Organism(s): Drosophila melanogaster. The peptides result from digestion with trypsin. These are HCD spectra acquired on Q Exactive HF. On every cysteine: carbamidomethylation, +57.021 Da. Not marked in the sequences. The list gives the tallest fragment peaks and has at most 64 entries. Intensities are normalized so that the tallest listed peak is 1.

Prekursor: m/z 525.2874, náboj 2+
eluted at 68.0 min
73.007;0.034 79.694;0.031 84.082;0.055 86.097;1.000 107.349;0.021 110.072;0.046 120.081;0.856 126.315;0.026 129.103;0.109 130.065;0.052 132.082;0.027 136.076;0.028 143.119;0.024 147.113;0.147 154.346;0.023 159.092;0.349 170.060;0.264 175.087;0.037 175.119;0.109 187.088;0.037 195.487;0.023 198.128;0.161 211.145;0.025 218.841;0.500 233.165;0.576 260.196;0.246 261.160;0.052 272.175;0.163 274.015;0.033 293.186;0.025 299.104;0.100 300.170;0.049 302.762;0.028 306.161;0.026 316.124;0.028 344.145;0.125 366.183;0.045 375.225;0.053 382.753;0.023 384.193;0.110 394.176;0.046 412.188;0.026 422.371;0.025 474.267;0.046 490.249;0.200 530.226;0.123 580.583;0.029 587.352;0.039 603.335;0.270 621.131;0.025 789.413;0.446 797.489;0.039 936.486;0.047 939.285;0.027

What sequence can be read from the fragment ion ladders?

The 2+ precursor at m/z 525.2874 corresponds to a neutral mass of 1048.560 Da.

y fragments, read from the C-terminus, starting with one water and one proton (19.018):
y1 147.113: +128.095 = K
y2 260.196: +113.083 = L/I
y3 375.225: +115.029 = D
y4 490.249: +115.024 = D
y5 603.335: +113.086 = L/I
y6 789.413: +186.078 = W
y7 936.486: +147.073 = F
Mass difference, last y ion to MH+: 113.08 = L/I

Peptide matched to the spectrum: LFWIDDLK, computed mass 1048.559 Da. Caveat: nothing in these steps tells L from I.

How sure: 99%
Labelled peaks:
84.082,imm. K-NH3
86.097,imm. L/I
120.081,imm. F
129.103,y1-H2O
147.113,y1
159.092,imm. W
233.165,a2
260.196,y2
261.160,b2
272.175,WI-CO internal
300.170,WI internal
344.145,IDD internal
375.225,y3
490.249,y4
530.226,WIDD internal
603.335,y5
789.413,y6
936.486,y7